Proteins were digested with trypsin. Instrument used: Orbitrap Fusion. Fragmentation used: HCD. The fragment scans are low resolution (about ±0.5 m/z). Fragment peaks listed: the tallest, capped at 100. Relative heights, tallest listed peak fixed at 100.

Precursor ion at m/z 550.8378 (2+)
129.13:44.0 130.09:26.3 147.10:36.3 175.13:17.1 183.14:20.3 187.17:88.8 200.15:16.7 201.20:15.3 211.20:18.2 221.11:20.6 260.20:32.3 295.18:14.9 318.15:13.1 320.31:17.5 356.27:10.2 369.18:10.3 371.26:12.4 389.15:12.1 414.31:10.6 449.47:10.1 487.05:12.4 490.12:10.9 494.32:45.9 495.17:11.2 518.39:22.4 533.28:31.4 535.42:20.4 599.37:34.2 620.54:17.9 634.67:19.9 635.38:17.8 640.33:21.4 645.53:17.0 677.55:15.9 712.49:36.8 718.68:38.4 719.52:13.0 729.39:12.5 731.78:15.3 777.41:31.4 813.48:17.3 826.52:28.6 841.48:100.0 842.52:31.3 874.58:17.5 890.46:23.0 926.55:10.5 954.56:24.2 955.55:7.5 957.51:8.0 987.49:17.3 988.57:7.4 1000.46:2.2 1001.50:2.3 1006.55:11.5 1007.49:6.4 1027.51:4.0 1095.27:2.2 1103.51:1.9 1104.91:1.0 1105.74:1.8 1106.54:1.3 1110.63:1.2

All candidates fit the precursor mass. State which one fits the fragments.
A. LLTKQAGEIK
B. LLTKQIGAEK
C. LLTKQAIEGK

LLTKQAGEIK, candidate A.

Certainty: 0.98
Fragment assignments: 129.13 [y1-H2O]; 147.10 [y1]; 260.20 [y2]; 371.26 [y3-H2O]; 389.15 [y3]; 494.32 [y9++]; 712.49 [b7]; 813.48 [a8]; 841.48 [b8]; 842.52 [b8 isotope]; 874.58 [y8]; 926.55 [a9]; 954.56 [b9]; 955.55 [b9 isotope]; 987.49 [y9]; 988.57 [y9 isotope]